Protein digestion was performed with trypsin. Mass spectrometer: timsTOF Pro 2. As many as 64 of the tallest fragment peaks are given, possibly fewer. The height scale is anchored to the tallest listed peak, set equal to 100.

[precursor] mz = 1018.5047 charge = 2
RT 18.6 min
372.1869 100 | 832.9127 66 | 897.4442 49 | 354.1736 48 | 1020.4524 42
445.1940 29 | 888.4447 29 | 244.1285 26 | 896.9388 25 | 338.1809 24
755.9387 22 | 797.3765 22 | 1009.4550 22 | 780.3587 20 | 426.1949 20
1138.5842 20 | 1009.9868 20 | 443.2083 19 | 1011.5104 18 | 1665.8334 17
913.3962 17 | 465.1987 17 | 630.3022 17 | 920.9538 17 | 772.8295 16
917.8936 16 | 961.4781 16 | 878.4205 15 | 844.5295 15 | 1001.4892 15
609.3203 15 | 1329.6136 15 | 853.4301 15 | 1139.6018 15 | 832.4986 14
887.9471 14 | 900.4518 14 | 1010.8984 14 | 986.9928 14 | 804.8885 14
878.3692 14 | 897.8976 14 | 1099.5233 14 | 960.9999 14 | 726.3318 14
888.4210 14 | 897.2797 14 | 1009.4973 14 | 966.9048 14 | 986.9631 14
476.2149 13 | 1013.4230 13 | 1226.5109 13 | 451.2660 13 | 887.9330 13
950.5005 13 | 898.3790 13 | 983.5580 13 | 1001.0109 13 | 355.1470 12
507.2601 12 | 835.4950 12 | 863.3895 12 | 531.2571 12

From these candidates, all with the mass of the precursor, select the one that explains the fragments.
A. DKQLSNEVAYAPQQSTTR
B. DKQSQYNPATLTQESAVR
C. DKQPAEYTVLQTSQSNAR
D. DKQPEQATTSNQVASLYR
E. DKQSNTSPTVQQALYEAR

D; DKQPEQATTSNQVASLYR. The b and y ion matches total 6 for A, 5 for B, 5 for C, 11 for D and 5 for E.

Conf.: secure, 99%
Peak identities: y2 338.18, y3 451.27, y8 950.50, y10 1138.58, y15^2 832.91, y16^2 896.94, y17^2 961.00, b2 244.13, b3 372.19, b6 726.33, b7 797.38, y16-H2O^2 887.93, y16-NH3^2 888.42, b3-H2O 354.17, b7-NH3 780.36, p-H2O^2 1009.50, p-NH3^2 1009.99, internal PEQA 426.19, y16^2 13C 897.44